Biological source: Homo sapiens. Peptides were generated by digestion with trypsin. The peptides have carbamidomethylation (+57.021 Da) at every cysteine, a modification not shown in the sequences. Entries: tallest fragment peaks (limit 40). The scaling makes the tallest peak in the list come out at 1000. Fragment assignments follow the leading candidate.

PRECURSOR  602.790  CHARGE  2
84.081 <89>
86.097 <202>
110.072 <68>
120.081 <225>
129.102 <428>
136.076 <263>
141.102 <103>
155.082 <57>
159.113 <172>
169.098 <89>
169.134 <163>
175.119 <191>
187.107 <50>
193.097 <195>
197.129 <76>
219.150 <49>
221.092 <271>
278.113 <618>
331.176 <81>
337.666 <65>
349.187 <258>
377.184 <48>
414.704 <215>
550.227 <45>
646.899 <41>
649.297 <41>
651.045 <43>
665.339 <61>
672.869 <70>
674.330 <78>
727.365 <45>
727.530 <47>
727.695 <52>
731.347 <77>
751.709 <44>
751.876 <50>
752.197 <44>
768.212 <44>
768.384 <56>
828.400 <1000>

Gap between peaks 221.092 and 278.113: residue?
A gap of 57.021 fits glycine (G), residue mass 57.021.

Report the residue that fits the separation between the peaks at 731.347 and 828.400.
The spacing comes out at 97.053. That corresponds to proline (P), residue mass 97.053.

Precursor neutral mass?
Subtract 1.00728 from the m/z and multiply the result by 2: 1203.565 Da.

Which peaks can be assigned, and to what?
175.119  y(1) +R
674.330  y(5)
337.666  y(5)++
731.347  y(6) +G
828.400  y(7) +P
414.704  y(7)++
221.092  b(2) +GY
278.113  b(3) +G
377.184  b(4) +V
193.097  a(2)
349.187  a(4)
155.082  int PG
169.134  int VP-CO
197.129  int VP
136.076  immonium Y

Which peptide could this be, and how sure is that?
GYGVPGPTWDR
Estimated confidence: firm